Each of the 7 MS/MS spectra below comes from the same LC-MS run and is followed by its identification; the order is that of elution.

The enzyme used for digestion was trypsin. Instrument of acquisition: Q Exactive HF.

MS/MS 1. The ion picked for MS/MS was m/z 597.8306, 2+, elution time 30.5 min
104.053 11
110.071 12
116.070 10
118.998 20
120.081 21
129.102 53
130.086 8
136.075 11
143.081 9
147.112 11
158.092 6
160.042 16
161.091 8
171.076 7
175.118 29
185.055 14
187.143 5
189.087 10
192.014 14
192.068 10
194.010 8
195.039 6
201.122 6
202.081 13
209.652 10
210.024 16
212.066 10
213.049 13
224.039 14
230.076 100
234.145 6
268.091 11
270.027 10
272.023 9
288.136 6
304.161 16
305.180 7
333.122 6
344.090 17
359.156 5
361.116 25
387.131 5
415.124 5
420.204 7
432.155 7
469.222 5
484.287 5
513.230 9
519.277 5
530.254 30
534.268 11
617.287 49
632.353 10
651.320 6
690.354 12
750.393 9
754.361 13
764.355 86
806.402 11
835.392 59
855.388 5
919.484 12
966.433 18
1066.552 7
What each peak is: 147.11 -> y1+, 234.15 -> y2+, 305.18 -> y3+, 420.20 -> y4+, 519.28 -> y5+, 632.35 -> y6+, 806.40 -> y7+, 919.48 -> y8+, 1066.55 -> y9+, 129.10 -> y1-H2O+, 130.09 -> y1-NH3+, 120.08 -> imm F
Best hit: KFIC[+71.0371]IVDASK
Confidence: 0.90
Observed mass: 1193.647 Da

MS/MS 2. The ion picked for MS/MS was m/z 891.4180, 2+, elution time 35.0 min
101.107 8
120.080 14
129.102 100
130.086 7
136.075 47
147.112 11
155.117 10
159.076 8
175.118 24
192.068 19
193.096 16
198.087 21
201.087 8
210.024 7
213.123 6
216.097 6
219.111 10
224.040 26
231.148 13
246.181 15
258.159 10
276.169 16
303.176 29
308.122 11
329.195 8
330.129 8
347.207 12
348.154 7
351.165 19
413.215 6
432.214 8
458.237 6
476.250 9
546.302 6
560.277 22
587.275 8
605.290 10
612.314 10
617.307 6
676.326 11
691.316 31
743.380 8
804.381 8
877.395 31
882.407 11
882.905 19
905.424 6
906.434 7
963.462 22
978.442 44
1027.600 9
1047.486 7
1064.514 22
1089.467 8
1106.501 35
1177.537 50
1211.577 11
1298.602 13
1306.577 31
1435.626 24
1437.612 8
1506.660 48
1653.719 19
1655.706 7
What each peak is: 175.12 -> y1+, 303.18 -> y2+, 432.21 -> y3+, 560.28 -> y4+, 691.32 -> y5+, 877.40 -> y6+, 978.44 -> y7+, 1106.50 -> y8+, 1177.54 -> y9+, 1306.58 -> y10+, 1435.63 -> y11+, 1506.66 -> y12+, 1653.72 -> y13+, 276.17 -> b2+, 347.21 -> b3+, 476.25 -> b4+, 605.29 -> b5+, 676.33 -> b6+, 804.38 -> b7+, 905.42 -> b8+, 1089.47 -> y8-NH3+, 258.16 -> b2-H2O+, 329.20 -> b3-H2O+, 458.24 -> b4-H2O+, 587.28 -> b5-H2O+, 101.11 -> a1+, 882.41 -> p-H2O++, 882.91 -> p-NH3++, 201.09 -> int AE, 219.11 -> int FA, 330.13 -> int AEE, 348.15 -> int FAE, 120.08 -> imm F, 906.43 -> b8+ isotope
Best hit: KFAEEAQTWMQEQR
Confidence: 0.99
Modified residues: none | Formula: C77H116N22O25S | Share of listed intensity explained: 56% | Observed mass: 1780.821 Da

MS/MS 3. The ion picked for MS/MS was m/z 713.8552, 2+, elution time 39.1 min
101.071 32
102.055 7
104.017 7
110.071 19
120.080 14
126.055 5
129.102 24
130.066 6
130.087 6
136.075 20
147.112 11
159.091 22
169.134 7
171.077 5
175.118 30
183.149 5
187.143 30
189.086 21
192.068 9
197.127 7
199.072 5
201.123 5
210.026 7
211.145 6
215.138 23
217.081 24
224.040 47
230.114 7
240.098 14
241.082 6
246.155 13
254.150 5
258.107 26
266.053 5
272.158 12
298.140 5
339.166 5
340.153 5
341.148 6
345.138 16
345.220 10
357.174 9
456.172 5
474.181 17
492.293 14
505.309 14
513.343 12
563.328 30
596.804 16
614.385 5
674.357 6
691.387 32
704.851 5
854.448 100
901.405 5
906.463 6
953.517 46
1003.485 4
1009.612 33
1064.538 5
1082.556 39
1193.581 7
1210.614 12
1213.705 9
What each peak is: 175.12 -> y1+, 246.16 -> y2+, 345.22 -> y3+, 492.29 -> y4+, 563.33 -> y5+, 691.39 -> y6+, 854.45 -> y7+, 953.52 -> y8+, 1082.56 -> y9+, 1210.61 -> y10+, 217.08 -> b2+, 345.14 -> b3+, 474.18 -> b4+, 674.36 -> y6-NH3+, 1064.54 -> y9-H2O+, 1193.58 -> y10-NH3+, 596.80 -> y10-H2O++, 199.07 -> b2-H2O+, 456.17 -> b4-H2O+, 189.09 -> a2+, 230.11 -> int EQ-CO, 240.10 -> int EQ-H2O, 258.11 -> int EQ, 339.17 -> int QEV-H2O, 357.17 -> int QEV, 101.07 -> imm Q, 102.06 -> imm E, 120.08 -> imm F, 136.08 -> imm Y
Best hit: SEQEVYQAFVAR
Confidence: 0.99
Modified residues: none | Formula: C63H95N17O21 | Share of listed intensity explained: 60% | Observed mass: 1425.696 Da

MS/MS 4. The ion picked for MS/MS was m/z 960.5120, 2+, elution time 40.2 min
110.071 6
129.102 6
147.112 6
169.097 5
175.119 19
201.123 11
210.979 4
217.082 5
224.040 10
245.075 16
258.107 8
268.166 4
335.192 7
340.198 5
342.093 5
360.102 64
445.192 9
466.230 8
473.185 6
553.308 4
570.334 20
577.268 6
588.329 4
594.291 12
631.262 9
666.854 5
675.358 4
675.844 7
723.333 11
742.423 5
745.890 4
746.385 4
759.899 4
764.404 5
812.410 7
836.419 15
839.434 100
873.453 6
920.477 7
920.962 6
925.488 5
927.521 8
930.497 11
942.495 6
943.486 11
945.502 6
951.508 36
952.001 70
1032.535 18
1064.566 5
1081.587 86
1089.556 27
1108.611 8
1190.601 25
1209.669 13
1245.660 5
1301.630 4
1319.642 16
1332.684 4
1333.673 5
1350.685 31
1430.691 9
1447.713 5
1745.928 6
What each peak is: 175.12 -> y1+, 588.33 -> y4+, 675.36 -> y5+, 812.41 -> y6+, 925.49 -> y7+, 1081.59 -> y9+, 1350.69 -> y12+, 675.84 -> y12++, 570.33 -> b6+, 839.43 -> b9+, 1108.61 -> b12+, 1245.66 -> b13+, 1332.68 -> b14+, 666.85 -> b14++, 759.90 -> b15++, 1745.93 -> b17+, 873.45 -> b17++, 1064.57 -> y9-NH3+, 1333.67 -> y12-NH3+, 553.31 -> b6-NH3+, 951.51 -> p-H2O++, 952.00 -> p-NH3++, 201.12 -> int SL, 110.07 -> imm H
Best hit: GGVSLRPGDGVIHSWLNR
Confidence: 0.90
Modified residues: none | Formula: C84H134N28O24 | Share of listed intensity explained: 53% | Observed mass: 1919.009 Da

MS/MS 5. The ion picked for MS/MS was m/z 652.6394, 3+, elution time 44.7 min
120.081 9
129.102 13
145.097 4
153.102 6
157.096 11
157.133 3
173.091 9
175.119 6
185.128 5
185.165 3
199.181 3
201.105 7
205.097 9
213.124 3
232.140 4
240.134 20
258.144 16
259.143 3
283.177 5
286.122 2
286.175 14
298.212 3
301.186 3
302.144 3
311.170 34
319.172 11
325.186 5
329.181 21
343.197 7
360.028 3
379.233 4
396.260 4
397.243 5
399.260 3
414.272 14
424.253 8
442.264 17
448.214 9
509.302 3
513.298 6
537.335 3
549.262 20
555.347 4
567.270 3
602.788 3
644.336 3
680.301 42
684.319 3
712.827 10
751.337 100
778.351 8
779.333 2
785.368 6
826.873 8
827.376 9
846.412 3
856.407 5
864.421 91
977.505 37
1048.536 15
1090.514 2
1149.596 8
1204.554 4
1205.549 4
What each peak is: 175.12 -> y1+, 567.27 -> y4+, 785.37 -> y6+, 856.41 -> y7+, 1090.51 -> y9+, 1204.55 -> y11+, 602.79 -> y11++, 684.32 -> y12++, 712.83 -> y13++, 778.35 -> y14++, 826.87 -> y15++, 205.10 -> b2+, 120.08 -> imm F, 827.38 -> y15++ isotope, 1205.55 -> y11+ isotope
Best hit: FGVPMGYGGPHAAFFAC[+71.0371]R
Confidence: 0.90
Observed mass: 1954.896 Da
Likely also present: GVTALIAMTESGR, charge 2, m/z 653.34; its peaks: 157.10 -> b2+, 232.14 -> y2+, 258.14 -> b3+, 319.17 -> y3+, 329.18 -> b4+, 442.26 -> b5+, 448.21 -> y4+, 549.26 -> y5+, 555.35 -> b6+, 680.30 -> y6+, 751.34 -> y7+, 864.42 -> y8+, 977.51 -> y9+, 1048.54 -> y10+, 1149.60 -> y11+

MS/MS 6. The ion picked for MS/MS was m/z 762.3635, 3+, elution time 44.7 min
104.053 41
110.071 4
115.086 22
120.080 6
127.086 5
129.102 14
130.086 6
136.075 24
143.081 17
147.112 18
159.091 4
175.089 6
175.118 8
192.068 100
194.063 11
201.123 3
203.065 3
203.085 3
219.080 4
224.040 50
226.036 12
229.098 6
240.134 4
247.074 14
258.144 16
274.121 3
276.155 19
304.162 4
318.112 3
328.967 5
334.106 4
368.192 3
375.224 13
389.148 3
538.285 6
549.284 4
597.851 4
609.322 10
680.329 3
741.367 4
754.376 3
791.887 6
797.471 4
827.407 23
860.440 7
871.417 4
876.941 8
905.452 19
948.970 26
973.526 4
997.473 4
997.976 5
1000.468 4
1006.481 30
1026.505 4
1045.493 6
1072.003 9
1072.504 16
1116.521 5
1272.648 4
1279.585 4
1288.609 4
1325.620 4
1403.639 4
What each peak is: 147.11 -> y1+, 276.16 -> y2+, 375.22 -> y3+, 538.29 -> y4+, 609.32 -> y5+, 871.42 -> y7+, 1325.62 -> y11+, 741.37 -> y12++, 791.89 -> y13++, 827.41 -> y14++, 876.94 -> y15++, 905.45 -> y16++, 948.97 -> y17++, 1006.48 -> y18++, 1072.00 -> y19++, 143.08 -> b2+, 274.12 -> b3+, 389.15 -> b4+, 129.10 -> y1-H2O+, 130.09 -> y1-NH3+, 258.14 -> y2-H2O+, 997.47 -> y18-H2O++, 997.98 -> y18-NH3++, 115.09 -> a2+, 175.09 -> int AM-CO, 203.07 -> int DS, 203.09 -> int AM, 219.08 -> int MD-CO, 247.07 -> int MD, 318.11 -> int AMD, 334.11 -> int MDS, 104.05 -> imm M, 120.08 -> imm F, 136.08 -> imm Y, 1072.50 -> y19++ isotope
Best hit: AAMDSGVATRPIEDFDAYVEK
Confidence: 0.99
Modified residues: none | Formula: C99H153N25O35S | Share of listed intensity explained: 59% | Observed mass: 2284.069 Da

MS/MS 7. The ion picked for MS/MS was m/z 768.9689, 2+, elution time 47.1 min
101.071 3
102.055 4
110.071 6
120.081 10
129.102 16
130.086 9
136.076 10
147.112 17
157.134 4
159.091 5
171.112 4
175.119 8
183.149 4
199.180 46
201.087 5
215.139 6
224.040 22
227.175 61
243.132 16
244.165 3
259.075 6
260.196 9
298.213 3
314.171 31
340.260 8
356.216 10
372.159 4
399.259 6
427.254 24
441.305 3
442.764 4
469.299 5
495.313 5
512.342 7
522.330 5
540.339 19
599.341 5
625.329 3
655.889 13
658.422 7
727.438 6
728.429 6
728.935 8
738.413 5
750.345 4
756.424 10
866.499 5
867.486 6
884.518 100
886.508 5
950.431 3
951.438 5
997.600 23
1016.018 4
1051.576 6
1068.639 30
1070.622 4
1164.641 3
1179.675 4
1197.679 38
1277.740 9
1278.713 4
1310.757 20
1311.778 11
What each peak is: 147.11 -> y1+, 260.20 -> y2+, 658.42 -> y5+, 884.52 -> y7+, 442.76 -> y7++, 997.60 -> y8+, 1068.64 -> y9+, 1197.68 -> y10+, 599.34 -> y10++, 1310.76 -> y11+, 655.89 -> y11++, 227.18 -> b2+, 340.26 -> b3+, 469.30 -> b4+, 540.34 -> b5+, 1277.74 -> b11+, 129.10 -> y1-H2O+, 130.09 -> y1-NH3+, 866.50 -> y7-H2O+, 867.49 -> y7-NH3+, 1179.68 -> y10-H2O+, 522.33 -> b5-H2O+, 199.18 -> a2+, 441.31 -> a4+, 512.34 -> a5+, 201.09 -> int EA, 215.14 -> int IE-CO, 243.13 -> int IE, 314.17 -> int IEA, 356.22 -> int LIE, 427.25 -> int LIEA, 625.33 -> int PERLE, 738.41 -> int PERLEL, 102.06 -> imm E
Best hit: LLIEAIPERLELK
Confidence: 0.99
Modified residues: none | Formula: C71H125N17O20 | Share of listed intensity explained: 76% | Observed mass: 1535.923 Da